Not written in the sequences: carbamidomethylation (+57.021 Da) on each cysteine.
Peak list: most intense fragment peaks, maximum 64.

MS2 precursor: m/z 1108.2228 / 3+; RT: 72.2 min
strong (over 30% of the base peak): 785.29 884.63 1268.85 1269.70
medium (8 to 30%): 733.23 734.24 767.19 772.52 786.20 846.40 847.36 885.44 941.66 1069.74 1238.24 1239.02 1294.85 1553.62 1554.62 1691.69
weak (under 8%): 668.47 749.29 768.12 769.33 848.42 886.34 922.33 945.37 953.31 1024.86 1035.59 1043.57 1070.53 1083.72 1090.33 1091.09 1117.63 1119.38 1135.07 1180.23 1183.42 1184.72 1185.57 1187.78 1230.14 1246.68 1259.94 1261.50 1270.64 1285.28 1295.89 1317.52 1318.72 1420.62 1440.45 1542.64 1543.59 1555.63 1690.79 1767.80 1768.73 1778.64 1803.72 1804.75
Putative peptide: PGEATETVPATEQELPQPQ[Deamidated]AETAVLPMSSALK at M+1
ID confidence: 0.85
Next best: something unlisted, probability 0.15
Formula: C143H233N35O53S
Monoisotopic mass: 3320.6334 Da
Matched intensity: 56%
Cleavages seen: 12 of 31
Measured neutral mass: 3321.647 Da (M+1 peak)
Peak annotations:
1268.85: y24++
884.63: y17++
785.29: b8
1553.62: b15
846.40: y8
733.23: y7
1554.62: b15 iso1
767.19: b8-H2O
1238.24: b24++
772.52: y15++
1294.85: b25++
847.36: y8 iso1
1069.74: y20++
786.20: b8 iso1
941.66: y18++
945.37: y9
1768.73: y17
768.12: b8-H2O iso1
953.31: b10
1183.42: b12
1117.63: y11
1778.64: b17
1440.45: b14
1246.68: y12
1317.52: y13

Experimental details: The protease here was trypsin. Method used for fragmentation: CID. MS2 resolution: low (0.5 m/z tolerance).